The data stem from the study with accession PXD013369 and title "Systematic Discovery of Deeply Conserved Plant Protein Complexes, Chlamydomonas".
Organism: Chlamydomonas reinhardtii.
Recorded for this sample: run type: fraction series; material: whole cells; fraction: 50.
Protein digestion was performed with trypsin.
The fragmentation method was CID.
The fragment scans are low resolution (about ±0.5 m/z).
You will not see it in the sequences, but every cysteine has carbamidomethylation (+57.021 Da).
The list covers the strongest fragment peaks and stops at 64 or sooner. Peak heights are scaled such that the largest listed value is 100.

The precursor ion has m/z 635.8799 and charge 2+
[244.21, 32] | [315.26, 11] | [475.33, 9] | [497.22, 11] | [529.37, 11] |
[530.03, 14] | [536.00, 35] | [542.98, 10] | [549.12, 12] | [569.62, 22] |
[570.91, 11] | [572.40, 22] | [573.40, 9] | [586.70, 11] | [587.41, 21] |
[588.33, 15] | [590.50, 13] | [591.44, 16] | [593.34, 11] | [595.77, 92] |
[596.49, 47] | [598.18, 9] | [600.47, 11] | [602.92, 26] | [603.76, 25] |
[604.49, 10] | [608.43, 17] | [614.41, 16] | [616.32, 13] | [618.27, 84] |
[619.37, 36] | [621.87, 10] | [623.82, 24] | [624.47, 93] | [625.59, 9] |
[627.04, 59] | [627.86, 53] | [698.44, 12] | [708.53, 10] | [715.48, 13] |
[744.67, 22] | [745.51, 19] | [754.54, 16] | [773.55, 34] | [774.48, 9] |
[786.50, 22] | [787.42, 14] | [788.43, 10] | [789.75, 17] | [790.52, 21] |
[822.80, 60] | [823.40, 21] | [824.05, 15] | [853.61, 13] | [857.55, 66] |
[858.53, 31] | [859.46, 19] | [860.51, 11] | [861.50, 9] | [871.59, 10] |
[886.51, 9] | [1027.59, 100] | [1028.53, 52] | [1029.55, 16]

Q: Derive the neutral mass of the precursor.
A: The calculation (m/z − 1.00728) × 2 returns 1269.745 Da.

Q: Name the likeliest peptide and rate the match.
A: {"SLNVAAKPFVPK": "very strong"}

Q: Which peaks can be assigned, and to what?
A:
- 244.21: y2
- 315.26: b3
- 536.00: y10++
- 587.41: y5
- 627.04: p-H2O++
- 698.44: y6-NH3
- 715.48: y6
- 786.50: y7
- 857.55: y8
- 858.53: y8 M+1
- 1027.59: b10
- 1028.53: b10 M+1

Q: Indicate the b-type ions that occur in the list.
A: b3 and b10.

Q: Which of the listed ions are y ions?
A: y2, y5, y6, y7, y8 and y10.

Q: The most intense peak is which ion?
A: Assignment for m/z 1027.59: b10, i.e. the first 10 residues (SLNVAAKPFV), charge 1+.

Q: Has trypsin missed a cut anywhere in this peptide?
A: No, none.